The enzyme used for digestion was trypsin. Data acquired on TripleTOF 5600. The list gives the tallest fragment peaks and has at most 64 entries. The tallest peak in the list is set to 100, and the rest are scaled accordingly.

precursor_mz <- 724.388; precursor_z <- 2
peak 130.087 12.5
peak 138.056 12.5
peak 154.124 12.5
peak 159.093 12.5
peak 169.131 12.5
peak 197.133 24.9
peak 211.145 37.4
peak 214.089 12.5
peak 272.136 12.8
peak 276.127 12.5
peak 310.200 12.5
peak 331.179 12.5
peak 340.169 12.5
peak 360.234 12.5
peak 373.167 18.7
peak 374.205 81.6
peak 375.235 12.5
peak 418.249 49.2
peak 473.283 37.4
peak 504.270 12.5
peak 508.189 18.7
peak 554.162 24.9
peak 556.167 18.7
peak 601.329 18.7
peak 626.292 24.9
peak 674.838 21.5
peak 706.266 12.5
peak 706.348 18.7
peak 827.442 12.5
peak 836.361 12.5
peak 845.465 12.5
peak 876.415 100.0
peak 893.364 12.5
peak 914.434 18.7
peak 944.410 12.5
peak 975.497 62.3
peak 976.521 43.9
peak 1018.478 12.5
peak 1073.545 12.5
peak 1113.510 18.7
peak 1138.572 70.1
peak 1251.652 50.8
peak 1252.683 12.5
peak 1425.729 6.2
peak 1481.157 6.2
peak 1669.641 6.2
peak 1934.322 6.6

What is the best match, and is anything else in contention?
VPLYVGSVEEVEK - 99%

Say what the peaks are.
y4 504.270
y8 876.415
y9 975.497
y10 1138.572
y11 1251.652
b4 473.283
b10 1073.545
y1-NH3 130.087
a2 169.131

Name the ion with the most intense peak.
The ion y8 accounts for m/z 876.415: the last 8 residues (GSVEEVEK), charge 1+.